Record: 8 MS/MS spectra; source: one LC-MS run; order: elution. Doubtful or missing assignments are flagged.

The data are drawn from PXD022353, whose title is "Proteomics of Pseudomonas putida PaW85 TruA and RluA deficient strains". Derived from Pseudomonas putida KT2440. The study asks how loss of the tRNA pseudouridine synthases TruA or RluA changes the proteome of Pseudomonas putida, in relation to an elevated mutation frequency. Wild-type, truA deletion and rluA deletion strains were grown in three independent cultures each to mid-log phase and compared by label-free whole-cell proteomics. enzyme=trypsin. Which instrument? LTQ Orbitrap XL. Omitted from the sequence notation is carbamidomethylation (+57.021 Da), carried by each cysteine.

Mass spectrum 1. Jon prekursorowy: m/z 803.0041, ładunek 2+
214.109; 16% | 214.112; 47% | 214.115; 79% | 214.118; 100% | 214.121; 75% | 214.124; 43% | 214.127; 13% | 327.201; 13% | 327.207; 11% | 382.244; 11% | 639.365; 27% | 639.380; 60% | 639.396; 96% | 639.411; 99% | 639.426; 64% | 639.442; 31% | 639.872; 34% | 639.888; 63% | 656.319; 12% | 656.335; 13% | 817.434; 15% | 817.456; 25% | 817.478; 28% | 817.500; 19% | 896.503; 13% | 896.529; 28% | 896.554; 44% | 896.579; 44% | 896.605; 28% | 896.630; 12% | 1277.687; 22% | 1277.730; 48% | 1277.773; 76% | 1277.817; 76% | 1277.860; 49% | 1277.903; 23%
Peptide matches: {"AAALPGVKPTAVKKPR selected as M+1": "60%"}
Measured neutral mass: 1603.994 Da (M+1 peak)
Fragment ions:
214.109; 16% <n/a> | 214.112; 47% <n/a> | 214.115; 79% <n/a> | 214.118; 100% <b3> | 214.121; 75% <n/a> | 214.124; 43% <n/a> | 214.127; 13% <n/a> | 327.201; 13% <b4> | 327.207; 11% <KPT internal> | 382.244; 11% <n/a> | 639.365; 27% <n/a> | 639.380; 60% <n/a> | 639.396; 96% <n/a> | 639.411; 99% <y12^2> | 639.426; 64% <n/a> | 639.442; 31% <n/a> | 639.872; 34% <n/a> | 639.888; 63% <n/a> | 656.319; 12% <n/a> | 656.335; 13% <n/a> | 817.434; 15% <n/a> | 817.456; 25% <n/a> | 817.478; 28% <n/a> | 817.500; 19% <n/a> | 896.503; 13% <n/a> | 896.529; 28% <n/a> | 896.554; 44% <n/a> | 896.579; 44% <y8> | 896.605; 28% <n/a> | 896.630; 12% <n/a> | 1277.687; 22% <n/a> | 1277.730; 48% <n/a> | 1277.773; 76% <n/a> | 1277.817; 76% <y12> | 1277.860; 49% <n/a> | 1277.903; 23% <n/a>

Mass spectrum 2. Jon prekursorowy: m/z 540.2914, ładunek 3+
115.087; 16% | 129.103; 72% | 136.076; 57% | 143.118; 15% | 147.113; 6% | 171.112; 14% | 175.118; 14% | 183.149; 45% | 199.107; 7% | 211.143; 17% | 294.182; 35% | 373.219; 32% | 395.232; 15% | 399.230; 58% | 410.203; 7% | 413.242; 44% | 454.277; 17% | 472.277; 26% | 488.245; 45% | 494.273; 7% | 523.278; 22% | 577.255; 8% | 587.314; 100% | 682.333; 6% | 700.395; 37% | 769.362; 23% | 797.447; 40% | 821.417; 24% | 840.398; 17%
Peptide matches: {"AASQKYTAPLVDTPR selected as M+1": "90%"}
Monoisotopic mass: 1616.8522 Da
Cleavages seen: 6 of 14
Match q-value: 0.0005
Taxon: Pseudomonas putida
Measured neutral mass: 1617.852 Da (M+1 peak)
Fragment ions:
115.087; 16% <a2> | 129.103; 72% <n/a> | 136.076; 57% <immonium Y> | 143.118; 15% <n/a> | 147.113; 6% <n/a> | 171.112; 14% <TP-CO internal> | 175.118; 14% <y1> | 183.149; 45% <PL-CO internal> | 199.107; 7% <TP internal> | 211.143; 17% <PL internal> | 294.182; 35% <n/a> | 373.219; 32% <y3> | 395.232; 15% <n/a> | 399.230; 58% <y7^2> | 410.203; 7% <n/a> | 413.242; 44% <n/a> | 454.277; 17% <n/a> | 472.277; 26% <n/a> | 488.245; 45% <y4> | 494.273; 7% <n/a> | 523.278; 22% <n/a> | 577.255; 8% <n/a> | 587.314; 100% <y5> | 682.333; 6% <n/a> | 700.395; 37% <y6> | 769.362; 23% <n/a> | 797.447; 40% <y7> | 821.417; 24% <b8> | 840.398; 17% <n/a>

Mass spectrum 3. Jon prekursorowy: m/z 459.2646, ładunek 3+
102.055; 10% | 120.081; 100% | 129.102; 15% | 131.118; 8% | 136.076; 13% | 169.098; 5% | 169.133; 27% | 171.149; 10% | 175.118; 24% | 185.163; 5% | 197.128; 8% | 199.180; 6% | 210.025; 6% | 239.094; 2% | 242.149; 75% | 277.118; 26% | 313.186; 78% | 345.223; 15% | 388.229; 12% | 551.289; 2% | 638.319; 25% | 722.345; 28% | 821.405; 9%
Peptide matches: {"VVGSLPAISYAAAR selected as M+1": "90%"}
Monoisotopic mass: 1373.7667 Da
Cleavages seen: 4 of 13
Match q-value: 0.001
Taxon: Pseudomonas putida
Measured neutral mass: 1374.772 Da (M+1 peak)
Fragment ions:
102.055; 10% <n/a> | 120.081; 100% <n/a> | 129.102; 15% <n/a> | 131.118; 8% <n/a> | 136.076; 13% <immonium Y> | 169.098; 5% <n/a> | 169.133; 27% <n/a> | 171.149; 10% <a2> | 175.118; 24% <y1> | 185.163; 5% <n/a> | 197.128; 8% <n/a> | 199.180; 6% <n/a> | 210.025; 6% <n/a> | 239.094; 2% <n/a> | 242.149; 75% <n/a> | 277.118; 26% <n/a> | 313.186; 78% <n/a> | 345.223; 15% <n/a> | 388.229; 12% <y4> | 551.289; 2% <y5> | 638.319; 25% <y6> | 722.345; 28% <n/a> | 821.405; 9% <n/a>

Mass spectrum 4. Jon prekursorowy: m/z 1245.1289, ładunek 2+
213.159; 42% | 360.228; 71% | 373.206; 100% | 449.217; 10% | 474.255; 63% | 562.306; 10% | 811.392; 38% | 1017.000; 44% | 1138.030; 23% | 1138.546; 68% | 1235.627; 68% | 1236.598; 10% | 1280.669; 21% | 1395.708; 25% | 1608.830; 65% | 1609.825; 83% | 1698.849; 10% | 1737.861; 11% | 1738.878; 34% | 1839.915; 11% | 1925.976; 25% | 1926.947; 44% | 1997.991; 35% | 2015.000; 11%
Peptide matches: {"IVFMASTEGGVDIEKVAHETPEK selected as M+2": "85%"}
Monoisotopic mass: 2486.2363 Da
Cleavages seen: 10 of 22
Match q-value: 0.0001
Taxon: Pseudomonas putida
Measured neutral mass: 2488.243 Da (M+2 peak)
Fragment ions:
213.159; 42% <b2> | 360.228; 71% <b3> | 373.206; 100% <y3> | 449.217; 10% <VFMA internal> | 474.255; 63% <y4> | 562.306; 10% <b5> | 811.392; 38% <y7> | 1017.000; 44% <n/a> | 1138.030; 23% <y21^2> | 1138.546; 68% <n/a> | 1235.627; 68% <prec-NH3^2> | 1236.598; 10% <n/a> | 1280.669; 21% <y11> | 1395.708; 25% <y12> | 1608.830; 65% <y15> | 1609.825; 83% <y15 iso1> | 1698.849; 10% <n/a> | 1737.861; 11% <y16> | 1738.878; 34% <y16 iso1> | 1839.915; 11% <n/a> | 1925.976; 25% <n/a> | 1926.947; 44% <n/a> | 1997.991; 35% <n/a> | 2015.000; 11% <n/a>

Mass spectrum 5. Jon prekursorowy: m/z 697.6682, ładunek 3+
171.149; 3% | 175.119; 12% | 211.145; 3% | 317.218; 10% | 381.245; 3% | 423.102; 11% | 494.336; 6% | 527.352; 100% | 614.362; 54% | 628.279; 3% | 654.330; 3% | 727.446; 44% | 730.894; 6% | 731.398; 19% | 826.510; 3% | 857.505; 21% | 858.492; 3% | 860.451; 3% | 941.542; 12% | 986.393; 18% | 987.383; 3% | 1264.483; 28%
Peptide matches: {"HGQASFGADDYDVLSPVGVR selected as M+1": "90%"}
Monoisotopic mass: 2088.9865 Da
Cleavages seen: 7 of 19
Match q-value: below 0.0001
Taxon: Pseudomonas putida
Measured neutral mass: 2089.983 Da (M+1 peak)
Fragment ions:
171.149; 3% <n/a> | 175.119; 12% <y1> | 211.145; 3% <n/a> | 317.218; 10% <n/a> | 381.245; 3% <n/a> | 423.102; 11% <n/a> | 494.336; 6% <n/a> | 527.352; 100% <n/a> | 614.362; 54% <y6> | 628.279; 3% <b6> | 654.330; 3% <n/a> | 727.446; 44% <y7> | 730.894; 6% <n/a> | 731.398; 19% <n/a> | 826.510; 3% <y8> | 857.505; 21% <n/a> | 858.492; 3% <n/a> | 860.451; 3% <n/a> | 941.542; 12% <y9> | 986.393; 18% <b10> | 987.383; 3% <n/a> | 1264.483; 28% <b12>

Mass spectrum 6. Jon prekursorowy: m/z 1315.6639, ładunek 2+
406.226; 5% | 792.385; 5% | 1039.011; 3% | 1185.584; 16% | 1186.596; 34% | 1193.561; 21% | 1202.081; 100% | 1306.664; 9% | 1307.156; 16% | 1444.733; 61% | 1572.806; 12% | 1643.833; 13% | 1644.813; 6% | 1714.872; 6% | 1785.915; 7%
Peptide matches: {"LLPNDQYAAAQPIKNAEAWEATSK selected as M+1": "85%"}
Monoisotopic mass: 2628.3184 Da
Cleavages seen: 9 of 23
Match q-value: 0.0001
Taxon: Pseudomonas putida
Measured neutral mass: 2629.313 Da (M+1 peak)
Fragment ions:
406.226; 5% <y4> | 792.385; 5% <y7> | 1039.011; 3% <y19^2> | 1185.584; 16% <b11> | 1186.596; 34% <b11 iso1> | 1193.561; 21% <y22-NH3^2> | 1202.081; 100% <y22^2> | 1306.664; 9% <prec-NH3^2> | 1307.156; 16% <prec-NH3^2 iso1> | 1444.733; 61% <y13> | 1572.806; 12% <y14> | 1643.833; 13% <y15> | 1644.813; 6% <n/a> | 1714.872; 6% <y16> | 1785.915; 7% <y17>

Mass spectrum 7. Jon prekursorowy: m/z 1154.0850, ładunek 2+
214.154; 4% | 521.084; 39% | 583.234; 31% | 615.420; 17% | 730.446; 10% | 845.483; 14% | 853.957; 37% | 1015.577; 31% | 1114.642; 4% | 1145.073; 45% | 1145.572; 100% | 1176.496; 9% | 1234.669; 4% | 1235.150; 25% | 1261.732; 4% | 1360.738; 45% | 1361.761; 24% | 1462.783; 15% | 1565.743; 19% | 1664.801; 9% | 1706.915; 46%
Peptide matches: {"QLEDDPFSNFVAVN[+0.9840]DKGAIVK": "90%"}
Monoisotopic mass: 2306.1430 Da
Mass error: +5.4 ppm
Cleavages seen: 8 of 20
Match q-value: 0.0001
Taxon: Pseudomonas putida
Measured neutral mass: 2306.155 Da
Fragment ions:
214.154; 4% <a2> | 521.084; 39% <n/a> | 583.234; 31% <b5-H2O> | 615.420; 17% <y6> | 730.446; 10% <y7> | 845.483; 14% <y8> | 853.957; 37% <y16^2> | 1015.577; 31% <y10> | 1114.642; 4% <y11> | 1145.073; 45% <prec-H2O^2> | 1145.572; 100% <prec-NH3^2> | 1176.496; 9% <b10-NH3> | 1234.669; 4% <n/a> | 1235.150; 25% <n/a> | 1261.732; 4% <y12> | 1360.738; 45% <n/a> | 1361.761; 24% <n/a> | 1462.783; 15% <y14> | 1565.743; 19% <n/a> | 1664.801; 9% <n/a> | 1706.915; 46% <y16>

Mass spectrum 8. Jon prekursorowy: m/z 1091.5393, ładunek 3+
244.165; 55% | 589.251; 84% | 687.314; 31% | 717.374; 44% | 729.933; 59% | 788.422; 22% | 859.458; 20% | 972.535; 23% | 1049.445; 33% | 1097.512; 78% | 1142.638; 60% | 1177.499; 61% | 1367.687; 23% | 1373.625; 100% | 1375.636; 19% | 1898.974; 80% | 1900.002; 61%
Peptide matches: {"HDHVSPNFDQPVPSLADCLGLLAAESASVPK selected as M+1": "90%"}
Monoisotopic mass: 3270.5979 Da
Cleavages seen: 9 of 30
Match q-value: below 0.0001
Taxon: Pseudomonas putida
Measured neutral mass: 3271.596 Da (M+1 peak)
Fragment ions:
244.165; 55% <y2> | 589.251; 84% <b10^2> | 687.314; 31% <b12^2> | 717.374; 44% <y7> | 729.933; 59% <n/a> | 788.422; 22% <y8> | 859.458; 20% <y9> | 972.535; 23% <y10> | 1049.445; 33% <b9> | 1097.512; 78% <n/a> | 1142.638; 60% <y12> | 1177.499; 61% <b10> | 1367.687; 23% <n/a> | 1373.625; 100% <b12> | 1375.636; 19% <n/a> | 1898.974; 80% <y19> | 1900.002; 61% <n/a>